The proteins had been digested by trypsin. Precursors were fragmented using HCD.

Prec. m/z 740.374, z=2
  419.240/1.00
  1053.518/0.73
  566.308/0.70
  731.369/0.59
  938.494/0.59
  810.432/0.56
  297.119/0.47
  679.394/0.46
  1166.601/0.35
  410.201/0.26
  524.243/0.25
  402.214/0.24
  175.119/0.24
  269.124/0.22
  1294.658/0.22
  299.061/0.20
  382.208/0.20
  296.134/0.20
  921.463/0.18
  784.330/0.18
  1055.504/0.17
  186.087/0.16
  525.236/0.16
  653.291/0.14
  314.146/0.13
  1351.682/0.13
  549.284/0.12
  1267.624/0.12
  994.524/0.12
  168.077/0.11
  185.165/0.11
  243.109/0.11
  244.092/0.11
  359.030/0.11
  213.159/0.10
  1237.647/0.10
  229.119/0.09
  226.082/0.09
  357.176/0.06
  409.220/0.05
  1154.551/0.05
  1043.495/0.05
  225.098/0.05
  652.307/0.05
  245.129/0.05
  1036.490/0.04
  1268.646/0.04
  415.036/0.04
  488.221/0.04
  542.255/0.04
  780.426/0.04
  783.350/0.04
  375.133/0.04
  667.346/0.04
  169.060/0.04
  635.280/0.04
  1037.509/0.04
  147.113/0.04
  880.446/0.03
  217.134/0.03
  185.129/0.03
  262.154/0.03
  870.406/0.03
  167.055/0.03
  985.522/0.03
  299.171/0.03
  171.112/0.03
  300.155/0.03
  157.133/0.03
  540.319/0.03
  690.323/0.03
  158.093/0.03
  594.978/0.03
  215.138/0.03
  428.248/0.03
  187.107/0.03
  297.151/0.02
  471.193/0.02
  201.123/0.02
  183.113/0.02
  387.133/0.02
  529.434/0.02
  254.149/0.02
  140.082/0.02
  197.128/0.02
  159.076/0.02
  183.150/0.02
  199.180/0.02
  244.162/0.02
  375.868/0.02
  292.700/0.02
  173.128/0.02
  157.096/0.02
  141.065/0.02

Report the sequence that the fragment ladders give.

The precursor, m/z 740.374 with charge state 2+, has neutral mass 1478.733 Da.

Stepping through the y ions from the C-terminus, beginning from water plus a proton (19.018):
y1 175.119: +156.101 = R
y3 419.240: +244.121 = a gap, perhaps F + P, or L/I + M
y4 566.308: +147.068 = F
y5 679.394: +113.086 = L/I
y6 810.432: +131.038 = M
y7 938.494: +128.062 = Q
y8 1053.518: +115.024 = D
y9 1166.601: +113.083 = L/I
y10 1237.647: +71.046 = A
y11 1294.658: +57.011 = G
y12 1351.682: +57.024 = G
End of the y ladder to MH+: 128.06 = Q

Beginning at a proton (1.007), read the b ions from the N-terminus:
b2 186.087: +185.080 = a gap, perhaps A + N, or G + Q
b3 243.109: +57.022 = G
b4 314.146: +71.037 = A
b6 542.255: +228.109 = a gap, perhaps D + L/I, or E + V, or M + P

From these steps alone: QGGALDQMLF(244.121 Da)R. Read L as L or I.

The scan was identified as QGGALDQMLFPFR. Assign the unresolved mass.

PF accounts for the 244.121 gap (calc. 244.121).
Calculated mass 1478.734 Da; observed 1478.733 Da.

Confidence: confident
Annotated peaks:
175.119	y1
419.240	y3
566.308	y4
679.394	y5
810.432	y6
938.494	y7
1053.518	y8
1166.601	y9
1237.647	y10
1294.658	y11
1351.682	y12
186.087	b2
243.109	b3
314.146	b4
542.255	b6
402.214	y3-17
549.284	y4-17
921.463	y7-17
1036.490	y8-17
667.346	y12-18^2
168.077	b2-18
169.060	b2-17
225.098	b3-18
226.082	b3-17
296.134	b4-18
297.119	b4-17
409.220	b5-18
410.201	b5-17
524.243	b6-18
652.307	b7-18
653.291	b7-17
783.350	b8-18
784.330	b8-17
1043.495	b10-18
158.093	a2
731.369	p-18^2
157.133	int(AL-28)
185.129	int(AL)
201.123	int(LD-28)
217.134	int(FP-28)
229.119	int(LD)
244.092	int(DQ)
245.129	int(FP)
299.171	int(GGAL)
300.155	int(ALD)
357.176	int(LDQ)
375.133	int(DQM)
488.221	int(LDQM)